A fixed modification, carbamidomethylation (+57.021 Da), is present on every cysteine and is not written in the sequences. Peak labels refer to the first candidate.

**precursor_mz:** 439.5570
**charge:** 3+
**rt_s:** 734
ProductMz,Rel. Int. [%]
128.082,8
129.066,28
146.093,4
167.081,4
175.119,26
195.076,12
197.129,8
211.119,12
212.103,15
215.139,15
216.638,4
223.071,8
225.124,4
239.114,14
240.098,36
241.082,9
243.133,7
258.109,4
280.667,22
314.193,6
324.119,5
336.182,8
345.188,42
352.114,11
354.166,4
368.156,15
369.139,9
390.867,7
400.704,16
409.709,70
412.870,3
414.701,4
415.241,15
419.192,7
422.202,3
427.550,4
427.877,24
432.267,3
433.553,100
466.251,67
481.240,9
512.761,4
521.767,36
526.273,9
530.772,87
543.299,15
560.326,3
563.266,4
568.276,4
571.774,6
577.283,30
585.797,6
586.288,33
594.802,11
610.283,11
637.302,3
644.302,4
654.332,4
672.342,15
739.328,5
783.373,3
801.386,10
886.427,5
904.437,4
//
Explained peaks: 175.119 is y1, 215.139 is EL-CO internal, 216.638 is y3++, 225.124 is EL-H2O internal, 239.114 is b2-H2O, 240.098 is b2-NH3, 243.133 is EL internal, 258.109 is QE internal, 280.667 is y4++, 314.193 is y2-NH3, 336.182 is y5-H2O++, 345.188 is y5++, 368.156 is b3-H2O, 369.139 is b3-NH3, 400.704 is y6-H2O++, 409.709 is y6++, 415.241 is y3-NH3, 432.267 is y3, 433.553 is precursor-H2O+++, 466.251 is y7++, 481.240 is b4-H2O, 521.767 is y8-H2O++, 530.772 is y8++, 543.299 is y4-NH3, 560.326 is y4, 563.266 is b9-NH3++, 571.774 is b9++, 585.797 is y9-H2O++, 586.288 is y9-NH3++, 594.802 is y9++, 610.283 is b5-H2O, 672.342 is y5-NH3, 739.328 is b6-H2O, 801.386 is y6-NH3
Rank 1: QQELEEQTRR, probability 99%
Monoisotopic mass: 1315.6480 Da
Precursor mass error: +0.9 ppm
Share of listed intensity explained: 75%
Bond coverage: 8 of 9
Protein's organism: Homo sapiens
Order not fixed by the main ion series: T8-R9

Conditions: The sample comes from Homo sapiens. Conditions of this sample: clinical group: histologically normal; time: adult; material: CD4+ T cells; extract: basic reversed-phase peptide fractionation; method: basic reversed-phase fractionation, LTQ Orbitrap Elite; fraction: 02. Fragmentation used: HCD.